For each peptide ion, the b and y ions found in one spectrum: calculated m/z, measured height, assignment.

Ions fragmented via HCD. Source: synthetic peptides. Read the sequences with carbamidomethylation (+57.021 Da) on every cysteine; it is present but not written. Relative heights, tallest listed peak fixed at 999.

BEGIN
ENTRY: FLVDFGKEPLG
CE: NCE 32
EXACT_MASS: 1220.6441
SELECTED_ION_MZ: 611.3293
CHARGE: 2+
# Product m/z	Abund	ion
189.123	90	y2+
261.160	999	b2+
286.176	360	y3+
360.228	60	b3+
374.205	30	y7++
415.219	70	y4+
475.255	70	b4+
481.253	20	y9++
517.271	30	b9++
543.314	70	y5+
573.813	10	b10++
600.335	270	y6+
622.324	20	b5+
679.345	10	b6+
747.404	280	y7+
862.430	350	y8+
936.483	180	b8+
961.499	330	y9+
1074.583	30	y10+
END

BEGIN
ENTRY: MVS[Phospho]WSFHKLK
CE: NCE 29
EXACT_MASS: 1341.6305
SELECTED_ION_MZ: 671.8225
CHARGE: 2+
# Product m/z	Abund	ion
147.113	280	y1+
231.116	120	b2+
260.197	200	y2+
388.292	110	y3+
398.115	90	b3+
473.269	50	y7++
525.351	50	y4+
556.768	80	y8++
672.419	999	y5+
759.451	320	y6+
945.531	130	y7+
1112.529	90	y8+
END

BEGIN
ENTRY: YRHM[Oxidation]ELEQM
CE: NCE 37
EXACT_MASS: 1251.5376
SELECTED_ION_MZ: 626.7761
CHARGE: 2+
# Product m/z	Abund	ion
150.058	290	y1+
278.117	100	y2+
302.637	290	b4++
320.172	280	b2+
367.158	999	b5++
423.700	250	b6++
457.231	330	b3+
488.221	170	b7++
520.244	40	y4+
552.251	30	b8++
604.266	120	b4+
733.309	490	b5+
846.393	150	b6+
975.435	270	b7+
END

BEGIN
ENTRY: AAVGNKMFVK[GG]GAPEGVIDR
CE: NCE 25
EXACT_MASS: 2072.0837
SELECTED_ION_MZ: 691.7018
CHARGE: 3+
# Product m/z	Abund	ion
143.081	70	b2+
175.119	50	y1+
242.150	50	b3+
290.146	20	y2+
299.171	20	b4+
393.211	340	y7++
403.230	40	y3+
413.214	20	b5+
428.730	30	y8++
502.298	20	y4+
541.309	20	b6+
559.320	120	y5+
578.309	200	y10++
580.816	70	b10++
609.327	40	b11++
627.844	60	y11++
644.845	140	b12++
672.350	70	b7+
688.362	60	y6+
701.378	20	y12++
766.898	10	y13++
785.415	999	y7+
786.404	320	b15++
819.418	110	b8+
830.946	30	y14++
856.452	90	y8+
887.967	40	y15++
913.474	420	y9+
916.478	260	y16++
918.487	190	b9+
966.012	110	y17++
1001.531	20	y18++
1155.612	60	y10+
1160.625	20	b10+
1217.646	20	b11+
1254.680	10	y11+
1288.683	70	b12+
END